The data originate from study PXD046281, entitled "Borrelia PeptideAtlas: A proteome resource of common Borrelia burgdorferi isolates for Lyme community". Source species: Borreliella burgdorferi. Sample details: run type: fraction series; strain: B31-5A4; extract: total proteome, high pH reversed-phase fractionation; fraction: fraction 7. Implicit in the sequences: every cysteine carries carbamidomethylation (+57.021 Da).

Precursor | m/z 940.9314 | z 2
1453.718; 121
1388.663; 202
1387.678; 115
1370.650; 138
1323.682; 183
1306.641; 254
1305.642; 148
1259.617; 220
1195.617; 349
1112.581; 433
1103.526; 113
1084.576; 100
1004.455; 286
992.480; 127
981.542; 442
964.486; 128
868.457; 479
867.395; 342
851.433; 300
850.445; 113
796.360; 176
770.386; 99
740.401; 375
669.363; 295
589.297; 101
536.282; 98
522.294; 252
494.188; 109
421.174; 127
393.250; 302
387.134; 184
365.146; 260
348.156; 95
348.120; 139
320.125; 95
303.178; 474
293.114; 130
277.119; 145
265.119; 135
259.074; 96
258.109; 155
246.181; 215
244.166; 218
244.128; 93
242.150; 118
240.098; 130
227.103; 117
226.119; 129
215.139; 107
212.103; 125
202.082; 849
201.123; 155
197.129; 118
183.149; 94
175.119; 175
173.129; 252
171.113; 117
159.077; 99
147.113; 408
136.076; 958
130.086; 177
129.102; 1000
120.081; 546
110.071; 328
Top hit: SNYEQM[Oxidation]MIQAFEFVK [confident, 98%]
Modifications: oxidation on M6
Elemental formula: C84H125N19O26S2
Calculated mass: 1879.8485 Da
Mass error: -0.1 ppm
Share of listed intensity explained: 65%
Bonds covered: 13 of 14
Precursor neutral mass: 1879.848 Da
Assignments:
ion	m/z
y(1)+	147.113
y(2)+	246.181
y(3)+	393.250
y(4)+	522.294
y(5)+	669.363
y(6)+	740.401
y(7)+	868.457
y(8)+	981.542
y(9)+	1112.581
y(10)+	1259.617
y(11)+	1387.678
b(2)+	202.082
b(3)+	365.146
b(4)+	494.188
y(1)-H2O+	129.102
y(1)-NH3+	130.086
y(7)-H2O+	850.445
y(7)-NH3+	851.433
y(10)-CH4SO+	1195.617
y(11)-CH4SO+	1323.682
y(11)-NH3+	1370.650
b(3)-NH3+	348.120
internal EQ-H2O	240.098
internal IQ	242.150
internal EQ	258.109
internal YE-CO	265.119
internal FE	277.119
internal YE	293.114
internal AFE	348.156
internal YEQ	421.174
immonium F	120.081
immonium Y	136.076